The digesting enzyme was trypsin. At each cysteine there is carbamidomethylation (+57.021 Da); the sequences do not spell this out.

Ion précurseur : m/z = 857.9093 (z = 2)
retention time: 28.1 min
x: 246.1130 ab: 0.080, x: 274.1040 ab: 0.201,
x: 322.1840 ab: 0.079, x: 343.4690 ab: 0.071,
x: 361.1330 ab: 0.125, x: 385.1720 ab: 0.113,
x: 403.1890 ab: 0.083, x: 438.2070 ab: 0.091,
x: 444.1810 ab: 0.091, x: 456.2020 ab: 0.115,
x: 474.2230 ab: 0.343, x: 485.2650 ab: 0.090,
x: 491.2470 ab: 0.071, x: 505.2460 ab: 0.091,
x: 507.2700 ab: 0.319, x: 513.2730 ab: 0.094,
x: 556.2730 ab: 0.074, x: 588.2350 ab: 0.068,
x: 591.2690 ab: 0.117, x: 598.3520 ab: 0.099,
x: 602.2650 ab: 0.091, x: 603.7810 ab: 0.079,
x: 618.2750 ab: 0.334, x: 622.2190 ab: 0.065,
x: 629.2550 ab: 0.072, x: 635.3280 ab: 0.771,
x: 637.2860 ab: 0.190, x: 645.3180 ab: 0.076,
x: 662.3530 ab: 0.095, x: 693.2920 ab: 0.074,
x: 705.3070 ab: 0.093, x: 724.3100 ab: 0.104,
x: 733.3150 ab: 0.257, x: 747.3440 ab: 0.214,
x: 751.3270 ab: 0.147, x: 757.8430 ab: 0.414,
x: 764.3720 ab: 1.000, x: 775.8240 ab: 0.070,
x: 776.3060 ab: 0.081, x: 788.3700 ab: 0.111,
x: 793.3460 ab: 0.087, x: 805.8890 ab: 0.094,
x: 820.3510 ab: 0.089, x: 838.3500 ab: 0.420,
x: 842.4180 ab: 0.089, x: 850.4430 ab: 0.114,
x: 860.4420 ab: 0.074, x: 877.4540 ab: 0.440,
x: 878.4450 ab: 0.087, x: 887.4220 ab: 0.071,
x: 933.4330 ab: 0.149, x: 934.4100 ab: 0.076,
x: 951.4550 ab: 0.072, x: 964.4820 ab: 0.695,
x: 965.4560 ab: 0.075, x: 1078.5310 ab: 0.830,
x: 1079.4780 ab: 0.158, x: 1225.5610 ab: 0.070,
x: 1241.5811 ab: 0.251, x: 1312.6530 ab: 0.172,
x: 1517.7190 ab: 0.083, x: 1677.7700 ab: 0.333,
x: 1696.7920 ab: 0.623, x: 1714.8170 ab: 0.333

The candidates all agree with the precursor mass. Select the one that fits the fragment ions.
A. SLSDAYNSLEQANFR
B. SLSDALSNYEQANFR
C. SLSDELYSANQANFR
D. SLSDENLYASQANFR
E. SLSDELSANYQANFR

A

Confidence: 99%
Ions assigned: {"322.1840": "y2", "507.2700": "y4", "635.3280": "y5", "764.3720": "y6", "877.4540": "y7", "964.4820": "y8", "1078.5310": "y9", "1241.5811": "y10", "1312.6530": "y11", "757.8430": "y13^2+", "403.1890": "b4", "474.2230": "b5", "637.2860": "b6", "751.3270": "b7", "838.3500": "b8", "951.4550": "b9", "747.3440": "y6-NH3", "860.4420": "y7-NH3", "805.8890": "y14-NH3^2+", "385.1720": "b4-H2O", "456.2020": "b5-H2O", "733.3150": "b7-H2O", "820.3510": "b8-H2O", "933.4330": "b9-H2O", "934.4100": "b9-NH3", "1714.8170": "precursor", "274.1040": "internal SDA"}